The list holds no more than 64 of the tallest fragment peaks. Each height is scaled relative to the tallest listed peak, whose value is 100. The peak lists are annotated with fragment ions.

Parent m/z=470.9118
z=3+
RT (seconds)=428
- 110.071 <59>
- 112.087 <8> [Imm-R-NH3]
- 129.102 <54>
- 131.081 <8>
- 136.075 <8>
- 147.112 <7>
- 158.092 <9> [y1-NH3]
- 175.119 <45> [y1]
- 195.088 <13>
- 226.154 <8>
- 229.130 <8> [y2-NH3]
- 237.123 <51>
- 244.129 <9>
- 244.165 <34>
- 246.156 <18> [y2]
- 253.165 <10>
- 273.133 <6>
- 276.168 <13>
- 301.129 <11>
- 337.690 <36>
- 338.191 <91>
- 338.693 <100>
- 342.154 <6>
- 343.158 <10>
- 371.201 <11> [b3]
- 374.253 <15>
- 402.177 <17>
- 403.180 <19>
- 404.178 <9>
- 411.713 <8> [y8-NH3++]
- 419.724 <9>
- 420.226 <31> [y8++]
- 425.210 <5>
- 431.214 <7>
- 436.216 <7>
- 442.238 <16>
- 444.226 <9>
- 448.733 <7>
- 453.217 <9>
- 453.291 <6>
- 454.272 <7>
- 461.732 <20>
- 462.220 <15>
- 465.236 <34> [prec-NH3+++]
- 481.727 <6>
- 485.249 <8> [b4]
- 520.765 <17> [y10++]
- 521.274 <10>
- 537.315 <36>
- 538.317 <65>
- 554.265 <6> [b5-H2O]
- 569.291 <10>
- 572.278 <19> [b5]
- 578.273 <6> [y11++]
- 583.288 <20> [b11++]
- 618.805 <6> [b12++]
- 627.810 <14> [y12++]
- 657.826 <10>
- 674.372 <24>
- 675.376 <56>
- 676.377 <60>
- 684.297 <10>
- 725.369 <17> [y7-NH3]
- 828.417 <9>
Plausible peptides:
1. RVDNSPPGRGEAR, confident, 99%
Formula: C56H95N23O20
Theoretical neutral mass: 1409.7124 Da
Precursor error: +0.8 ppm
Backbone bonds with an ion: 7 of 12
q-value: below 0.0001
Source protein: Uncharacterized protein (Amuc_1579, B2ULL2)
Residues: 258-270
Taxon: Akkermansia muciniphila
Order not fixed by the main ion series: P6-E11
Likely also present: TYHYAKR, charge 2, m/z 469.75; its peaks: y3 at 374.253; b3 at 402.177; y4 at 537.315; y5 at 674.372

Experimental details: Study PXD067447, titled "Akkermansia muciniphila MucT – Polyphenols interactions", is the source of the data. The sample was obtained from Akkermansia muciniphila ATCC BAA-835. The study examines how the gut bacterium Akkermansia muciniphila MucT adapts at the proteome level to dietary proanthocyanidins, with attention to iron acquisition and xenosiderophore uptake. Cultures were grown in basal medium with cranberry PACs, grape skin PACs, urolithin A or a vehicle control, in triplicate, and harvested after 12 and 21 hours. Conditions of this sample: strain: MucT (ATCC BAA-835); material: cells; medium: basal medium; treatment: vehicle control; time: 12 h. Peptides were generated by digestion with trypsin. Spectra were acquired by HCD fragmentation; the instrument was Orbitrap Exploris 480.